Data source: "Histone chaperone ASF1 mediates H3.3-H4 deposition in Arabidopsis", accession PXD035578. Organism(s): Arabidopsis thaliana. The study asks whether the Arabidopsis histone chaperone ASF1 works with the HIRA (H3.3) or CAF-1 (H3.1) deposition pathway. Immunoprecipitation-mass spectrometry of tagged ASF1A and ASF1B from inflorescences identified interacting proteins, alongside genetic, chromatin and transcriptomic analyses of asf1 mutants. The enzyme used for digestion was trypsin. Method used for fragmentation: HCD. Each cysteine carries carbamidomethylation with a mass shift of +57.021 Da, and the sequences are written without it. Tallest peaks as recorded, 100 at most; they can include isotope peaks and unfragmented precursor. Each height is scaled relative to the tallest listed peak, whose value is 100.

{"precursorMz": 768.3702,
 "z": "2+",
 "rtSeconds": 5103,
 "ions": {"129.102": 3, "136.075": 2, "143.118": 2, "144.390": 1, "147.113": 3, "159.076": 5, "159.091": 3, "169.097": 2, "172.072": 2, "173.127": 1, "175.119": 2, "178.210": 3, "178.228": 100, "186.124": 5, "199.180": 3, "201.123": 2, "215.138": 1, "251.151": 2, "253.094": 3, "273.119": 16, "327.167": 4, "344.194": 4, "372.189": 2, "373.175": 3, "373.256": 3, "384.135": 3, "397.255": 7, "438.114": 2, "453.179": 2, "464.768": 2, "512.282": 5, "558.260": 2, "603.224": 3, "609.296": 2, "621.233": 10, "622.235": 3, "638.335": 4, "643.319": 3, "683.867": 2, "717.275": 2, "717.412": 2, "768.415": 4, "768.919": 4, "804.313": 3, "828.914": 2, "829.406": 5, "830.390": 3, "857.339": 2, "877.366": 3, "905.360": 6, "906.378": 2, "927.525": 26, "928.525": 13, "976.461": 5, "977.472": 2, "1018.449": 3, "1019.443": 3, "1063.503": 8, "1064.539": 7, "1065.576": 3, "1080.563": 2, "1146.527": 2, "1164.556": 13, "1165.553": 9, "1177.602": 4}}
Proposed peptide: TGNVTSFWMDHIK, probability 0.99
Elemental formula: C69H102N18O20S; Error: +1.3 ppm; Explained intensity: 25%; Backbone bonds with an ion: 9 of 12; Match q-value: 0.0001
Marked peaks:
y1: 147.113
y3: 397.255
y4: 512.282
y5: 643.319
y6: 829.406
y8: 1063.503
y9: 1164.556
b2: 159.076
b3: 273.119
b4: 372.189
y1-H2O: 129.102
a4: 344.194
internal MDH: 384.135
W immonium: 159.091
y9 isotope: 1165.553